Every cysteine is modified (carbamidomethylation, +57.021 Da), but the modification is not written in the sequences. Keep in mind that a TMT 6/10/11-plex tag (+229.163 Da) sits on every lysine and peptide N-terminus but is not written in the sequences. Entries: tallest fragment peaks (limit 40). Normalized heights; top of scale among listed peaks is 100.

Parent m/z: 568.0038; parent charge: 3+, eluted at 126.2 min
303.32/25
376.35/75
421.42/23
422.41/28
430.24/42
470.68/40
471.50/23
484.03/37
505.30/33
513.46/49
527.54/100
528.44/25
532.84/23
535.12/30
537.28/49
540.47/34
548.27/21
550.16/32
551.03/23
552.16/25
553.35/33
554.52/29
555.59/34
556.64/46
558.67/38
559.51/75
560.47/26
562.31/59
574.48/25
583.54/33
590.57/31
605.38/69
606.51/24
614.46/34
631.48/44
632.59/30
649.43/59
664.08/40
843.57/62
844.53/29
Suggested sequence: LLLNCPLSGEK, confident
Molecular formula: C70[13C]8H134N16[15N]2O21S
Theoretical neutral mass: 1700.9901 Da
Mass error: -0.3 ppm
Backbone bonds with an ion: 5 of 10
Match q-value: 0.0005
Protein match: Unhealthy ribosome biogenesis protein 2 homolog (URB2, Q14146)
Organism: Homo sapiens
Order not shown by the fragments: L1-C5, S8-G9
Assigned peaks: 376.35 = y1, 421.42 = y6-H2O++, 422.41 = b5++, 430.24 = y6++, 470.68 = b6++, 505.30 = y2, 527.54 = b7++, 590.57 = b9-H2O++, 649.43 = y4, 664.08 = b10++, 843.57 = b5, 844.53 = b5 isotope

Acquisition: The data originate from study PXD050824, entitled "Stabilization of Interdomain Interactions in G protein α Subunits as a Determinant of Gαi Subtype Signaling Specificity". Taxonomy: Homo sapiens. The proteins underwent trypsin digestion. MS/MS on Orbitrap Fusion, fragmentation by CID. Low-resolution MS/MS; allow 0.5 m/z on fragment masses.